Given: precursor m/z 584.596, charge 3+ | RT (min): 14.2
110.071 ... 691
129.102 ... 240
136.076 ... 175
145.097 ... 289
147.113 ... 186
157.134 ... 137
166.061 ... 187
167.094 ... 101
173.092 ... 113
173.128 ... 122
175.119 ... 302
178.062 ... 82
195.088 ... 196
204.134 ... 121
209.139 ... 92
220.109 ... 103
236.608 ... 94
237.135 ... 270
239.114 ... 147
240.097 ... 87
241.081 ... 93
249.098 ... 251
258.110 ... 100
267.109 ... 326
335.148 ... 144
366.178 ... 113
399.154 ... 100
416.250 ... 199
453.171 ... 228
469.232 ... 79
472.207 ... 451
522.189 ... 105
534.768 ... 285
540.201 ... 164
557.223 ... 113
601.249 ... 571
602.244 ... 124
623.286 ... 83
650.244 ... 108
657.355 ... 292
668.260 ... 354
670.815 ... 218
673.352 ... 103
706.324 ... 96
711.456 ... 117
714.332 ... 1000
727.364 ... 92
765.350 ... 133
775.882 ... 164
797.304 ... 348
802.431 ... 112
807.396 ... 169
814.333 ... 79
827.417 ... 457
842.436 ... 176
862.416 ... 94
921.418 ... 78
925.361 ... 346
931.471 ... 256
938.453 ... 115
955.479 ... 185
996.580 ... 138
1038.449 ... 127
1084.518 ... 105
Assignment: HEGESQEQILEHC[Carbamidomethyl]R
Probability: 99%
Modifications: carbamidomethylation on C13 | Molecular formula: C70H110N24O27S | Calculated mass: 1750.7693 Da | Explained intensity: 55% | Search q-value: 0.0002 | From protein: Cysteine sulfinic acid decarboxylase (CSAD, A0AAA9T8U5) | Protein positions: 82-95 | Species: Bos taurus | Measured neutral mass: 1750.766 Da | Stretches of unproven order: H1-E2, G3-E4
Explained peaks:
110.071: imm. H
175.119: y1
236.608: y3++
239.114: a2
240.097: int QE-H2O
249.098: b2-H2O
258.110: int QE
267.109: b2
335.148: y2
399.154: b7++
453.171: b4
469.232: y7-H2O++
472.207: y3
522.189: b5-H2O
540.201: b5
601.249: y4
650.244: b6-H2O
668.260: b6
714.332: y5
797.304: b7
827.417: y6
925.361: b8
938.453: y7-NH3
955.479: y7
1038.449: b9
1084.518: y8

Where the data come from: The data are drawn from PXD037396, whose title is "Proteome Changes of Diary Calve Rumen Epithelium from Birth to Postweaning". Organism: Bos taurus. Sample conditions: strain: Holstein; material: rumen epithelium. The digest was prepared with trypsin. Run on Q Exactive HF, fragmented with HCD.